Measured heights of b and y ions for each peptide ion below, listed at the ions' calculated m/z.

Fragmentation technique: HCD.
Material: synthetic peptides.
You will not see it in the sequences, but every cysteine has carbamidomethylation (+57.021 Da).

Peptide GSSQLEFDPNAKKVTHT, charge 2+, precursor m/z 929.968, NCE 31
145.061  9% <b2>;
257.124  32% <y2>;
358.172  25% <y3>;
360.151  17% <b4>;
457.241  11% <y4>;
473.235  18% <b5>;
498.285  5% <y9++>;
585.336  19% <y5>;
602.278  16% <b6>;
629.333  4% <y11++>;
693.854  9% <y12++>;
749.346  5% <b7>;
750.396  13% <y13++>;
784.468  6% <y7>;
857.942  6% <y15++>;
864.373  13% <b8>;
870.439  31% <b16++>;
995.563  100% <y9>;
1110.590  23% <y10>;
1257.659  28% <y11>;
1386.701  25% <y12>;
1499.785  8% <y13>;
1501.765  9% <b14>;
1602.812  6% <b15>

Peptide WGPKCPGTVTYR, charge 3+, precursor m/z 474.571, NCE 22
175.119  5% <y1>;
220.119  3% <y3++>;
244.108  23% <b2>;
269.653  18% <y4++>;
315.147  3% <b5++>;
320.177  3% <y5++>;
338.182  16% <y2>;
341.161  1% <b3>;
363.673  2% <b6++>;
392.184  27% <b7++>;
397.214  24% <y7++>;
439.230  100% <y3>;
442.708  28% <b8++>;
477.229  6% <y8++>;
492.242  6% <b9++>;
538.298  81% <y4>;
541.277  5% <y9++>;
542.766  5% <b10++>;
589.803  79% <y10++>;
618.314  69% <y11++>;
629.286  19% <b5>;
639.346  46% <y5>;
696.367  16% <y6>;
783.361  8% <b7>;
793.420  19% <y7>;
884.408  17% <b8>;
953.451  7% <y8>

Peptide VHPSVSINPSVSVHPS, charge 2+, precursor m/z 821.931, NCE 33
203.103  36% <y2>;
237.135  100% <b2>;
340.162  18% <y3>;
526.262  8% <y5>;
607.320  15% <b6>;
625.330  4% <y6>;
703.867  4% <y14++>;
809.415  21% <y8>;
834.447  8% <b8>;
923.458  12% <y9>;
1036.542  4% <y10>;
1123.574  8% <y11>;
1204.632  26% <b12>;
1406.727  31% <y14>

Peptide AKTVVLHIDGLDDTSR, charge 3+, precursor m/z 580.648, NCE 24
200.139  23% <b2>;
301.187  3% <b3>;
363.199  4% <y3>;
375.237  5% <b7++>;
431.779  4% <b8++>;
478.226  2% <y4>;
489.293  4% <b9++>;
496.238  1% <y9++>;
564.768  11% <y10++>;
593.253  6% <y5>;
612.408  2% <b6>;
621.310  7% <y11++>;
670.844  11% <y12++>;
689.372  1% <b13++>;
720.378  18% <y13++>;
749.467  4% <b7>;
763.358  9% <y7>;
770.902  100% <y14++>;
878.385  13% <y8>;
991.469  8% <y9>;
1128.528  3% <y10>

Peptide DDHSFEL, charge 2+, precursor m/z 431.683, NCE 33
132.102  100% <y1>;
231.061  1% <b2>;
261.145  1% <y2>;
366.135  1% <b6++>;
368.120  45% <b3>;
455.152  54% <b4>;
602.221  22% <b5>;
731.263  23% <b6>

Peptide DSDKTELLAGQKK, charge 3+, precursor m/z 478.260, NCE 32
147.113  28% <y1>;
203.066  5% <b2>;
230.648  4% <y4++>;
266.166  17% <y5++>;
275.208  18% <y2>;
322.708  12% <y6++>;
446.188  4% <b4>;
460.288  37% <y4>;
531.325  100% <y5>;
615.856  6% <y11++>;
644.409  26% <y6>;
676.278  39% <b6>;
789.362  45% <b7>;
902.447  9% <b8>

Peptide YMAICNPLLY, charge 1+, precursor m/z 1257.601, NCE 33
295.111  57% <b2>;
295.165  33% <y2>;
366.148  100% <b3>;
479.232  22% <b4>;
505.302  52% <y4>;
639.263  6% <b5>;
753.306  7% <b6>;
850.359  13% <b7>;
963.443  11% <b8>

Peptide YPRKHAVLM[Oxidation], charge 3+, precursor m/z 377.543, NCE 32
166.053  100% <y1>;
279.137  22% <y2>;
341.693  7% <b5++>;
377.211  35% <b6++>;
417.224  12% <b3>;
426.746  49% <b7++>;
483.288  12% <b8++>;
484.279  16% <y8++>;
545.319  24% <b4>;
682.378  7% <b5>;
753.415  17% <b6>;
852.484  6% <b7>

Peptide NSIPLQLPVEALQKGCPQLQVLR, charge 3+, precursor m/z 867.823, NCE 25
175.119  1% <y1>;
202.082  16% <b2>;
288.203  1% <y2>;
315.166  37% <b3>;
387.271  1% <y3>;
412.219  1% <b4>;
427.266  1% <y7++>;
507.282  1% <y8++>;
515.330  1% <y4>;
525.303  1% <b5>;
599.840  1% <y10++>;
628.414  1% <y5>;
653.362  1% <b6>;
663.869  1% <y11++>;
720.411  1% <y12++>;
755.930  1% <y13++>;
766.446  2% <b7>;
820.451  1% <y14++>;
853.525  2% <y7>;
869.985  1% <y15++>;
918.512  21% <y16++>;
962.567  1% <b9>;
975.054  8% <y17++>;
1013.556  1% <y8>;
1039.083  7% <y18++>;
1070.578  2% <y9>;
1095.625  3% <y19++>;
1144.151  100% <y20++>;
1198.672  1% <y10>;
1200.693  2% <y21++>;
1326.731  1% <y11>;
1439.815  1% <y12>;
1510.852  1% <y13>;
1836.016  1% <y16>

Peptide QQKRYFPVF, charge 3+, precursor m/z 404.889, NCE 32
166.086  100% <y1>;
257.124  2% <b2>;
426.230  10% <b6++>;
474.756  4% <b7++>;
524.290  4% <b8++>;
541.320  2% <b4>;
704.384  5% <b5>;
851.452  9% <b6>

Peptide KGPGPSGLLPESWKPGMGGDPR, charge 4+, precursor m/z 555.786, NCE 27
175.119  2% <y1>;
272.172  100% <y2>;
347.698  3% <b8++>;
404.240  2% <b9++>;
437.251  1% <b5>;
452.766  2% <b10++>;
471.891  24% <y13+++>;
509.586  1% <y14+++>;
566.287  2% <y16+++>;
581.304  9% <b7>;
594.285  6% <y11++>;
658.806  7% <y12++>;
689.304  1% <y7>;
694.388  57% <b8>;
707.333  53% <y13++>;
763.875  1% <y14++>;
786.356  11% <y8>;
807.472  48% <b9>;
914.451  1% <y9>;
1187.563  1% <y11>

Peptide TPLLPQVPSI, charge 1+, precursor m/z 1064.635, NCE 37
132.102  1% <y1>;
199.108  23% <b2>;
219.134  6% <y2>;
312.192  100% <b3>;
316.187  40% <y3>;
415.255  13% <y4>;
425.276  40% <b4>;
522.329  2% <b5>;
640.366  5% <y6>;
650.387  8% <b6>;
749.456  2% <b7>

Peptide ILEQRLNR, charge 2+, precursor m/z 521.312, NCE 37
175.119  59% <y1>;
227.175  32% <b2>;
279.677  3% <y4++>;
289.162  11% <y2>;
320.692  1% <b5++>;
343.706  100% <y5++>;
356.218  4% <b3>;
402.246  21% <y3>;
408.228  10% <y6++>;
434.256  1% <b7++>;
464.770  29% <y7++>;
558.347  2% <y4>;
640.378  12% <b5>;
686.406  2% <y5>;
753.462  3% <b6>;
815.448  6% <y6>;
867.505  18% <b7>;
928.532  3% <y7>